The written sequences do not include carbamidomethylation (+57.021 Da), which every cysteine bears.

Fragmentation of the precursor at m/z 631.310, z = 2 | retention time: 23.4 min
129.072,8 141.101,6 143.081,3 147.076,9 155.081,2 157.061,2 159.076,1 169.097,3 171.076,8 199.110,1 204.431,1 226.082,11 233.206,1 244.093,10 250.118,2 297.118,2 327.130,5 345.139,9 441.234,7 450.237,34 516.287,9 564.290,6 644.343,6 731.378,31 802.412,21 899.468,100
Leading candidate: SSSTPASQNNLR (prob. 90%)
Chemical formula: C49H84N18O21 | Cleavages seen: 5 of 11 | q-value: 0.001 | Protein: ADP-ribosylation factor-like protein 2-binding protein (Arl2bp, Q9D385) | Protein's organism: Mus musculus | Neutral mass: 1260.605 Da | Residues the ladder does not order: S1-T4, N9-R12
Matched peaks: internal PA-CO at 141.101; a2 at 147.076; b2-H2O at 157.061; internal AS at 159.076; internal PA at 169.097; b3-H2O at 244.093; b4-H2O at 345.139; y8-H2O(2+) at 441.234; y8(2+) at 450.237; y4 at 516.287; y5 at 644.343; y6 at 731.378; y7 at 802.412; y8 at 899.468

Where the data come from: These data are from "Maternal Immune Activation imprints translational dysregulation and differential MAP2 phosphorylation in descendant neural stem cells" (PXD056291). The sample was prepared from Mus musculus. Urea lysis, DTT/IAM, trypsin bead digestion, desalting and TiO2 phosphopeptide enrichment on AssayMAP Bravo; nanoLC (90 min gradient) on Q Exactive Plus, data-dependent HCD. The sample: material: neural stem cell line from fetal forebrain. Digest: trypsin.